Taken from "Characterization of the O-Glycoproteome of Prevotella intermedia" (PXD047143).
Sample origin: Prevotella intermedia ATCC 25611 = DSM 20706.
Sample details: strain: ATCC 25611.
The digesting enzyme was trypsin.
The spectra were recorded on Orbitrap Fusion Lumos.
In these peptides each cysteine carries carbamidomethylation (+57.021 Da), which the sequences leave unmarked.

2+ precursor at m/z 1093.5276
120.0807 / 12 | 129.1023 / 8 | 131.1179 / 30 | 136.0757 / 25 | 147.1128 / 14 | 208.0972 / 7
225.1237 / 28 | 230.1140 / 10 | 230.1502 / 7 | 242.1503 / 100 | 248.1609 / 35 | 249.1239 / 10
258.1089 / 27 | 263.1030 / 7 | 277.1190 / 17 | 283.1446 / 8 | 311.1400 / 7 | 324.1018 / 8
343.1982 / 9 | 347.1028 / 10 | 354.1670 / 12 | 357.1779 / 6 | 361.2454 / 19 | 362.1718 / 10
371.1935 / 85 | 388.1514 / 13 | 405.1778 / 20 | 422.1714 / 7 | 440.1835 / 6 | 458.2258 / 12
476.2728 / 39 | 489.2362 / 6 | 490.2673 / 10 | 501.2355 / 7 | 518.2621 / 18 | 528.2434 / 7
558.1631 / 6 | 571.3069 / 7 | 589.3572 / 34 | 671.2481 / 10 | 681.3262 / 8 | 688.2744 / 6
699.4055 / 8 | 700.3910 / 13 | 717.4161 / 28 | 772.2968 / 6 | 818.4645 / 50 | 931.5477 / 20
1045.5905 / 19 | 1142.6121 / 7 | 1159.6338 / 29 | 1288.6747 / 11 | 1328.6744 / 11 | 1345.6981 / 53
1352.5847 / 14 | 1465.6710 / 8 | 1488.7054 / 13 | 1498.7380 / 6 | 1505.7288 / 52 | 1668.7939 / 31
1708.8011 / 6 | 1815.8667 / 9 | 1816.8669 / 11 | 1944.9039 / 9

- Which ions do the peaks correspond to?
  y1 +K 147.1128
y2 +T 248.1609
y3 +I 361.2454
y4 +D 476.2728
y5 +L 589.3572
y6 +Q 717.4161
y7 +T 818.4645
y8 +L 931.5477
y9 +N 1045.5905
y10 +N 1159.6338
y11 +E 1288.6747
y12 +G 1345.6981
y13 +C 1505.7288
y14 +Y 1668.7939
y15 +F 1815.8667
y16 +E 1944.9039
b2 +LQ 242.1503
b3 +E 371.1935
b4 +F 518.2621
b5 +Y 681.3262
y1-H2O 129.1023
y2-H2O 230.1502
y6-H2O 699.4055
y6-NH3 700.3910
y10-NH3 1142.6121
y12-NH3 1328.6744
y13-NH3 1488.7054
b2-NH3 225.1237
b3-NH3 354.1670
b4-NH3 501.2355
a3 343.1982
a4 490.2673
internal TQ 230.1140
internal EF-CO 249.1239
internal QE 258.1089
internal EF 277.1190
internal FY-CO 283.1446
internal FY 311.1400
internal YC 324.1018
internal CGE 347.1028
internal QLD 357.1779
internal QEF 405.1778
internal EFY-H2O 422.1714
internal EFY 440.1835
internal TQLD 458.2258
immonium F 120.0807
immonium Y 136.0757
y15 iso1 1816.8669

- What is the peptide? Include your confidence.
  LQEFYCGENNLTQLDITK (confidence 99%)

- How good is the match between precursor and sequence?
  A theoretical m/z of 1093.5253 puts the error at +2.1 ppm.

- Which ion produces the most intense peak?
  The peak at m/z 242.1503 is assigned to b2, which represents the first 2 residues (LQ), charge 1+.

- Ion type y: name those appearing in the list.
  y1, y2, y3, y4, y5, y6, y7, y8, y9, y10, y11, y12, y13, y14, y15 and y16.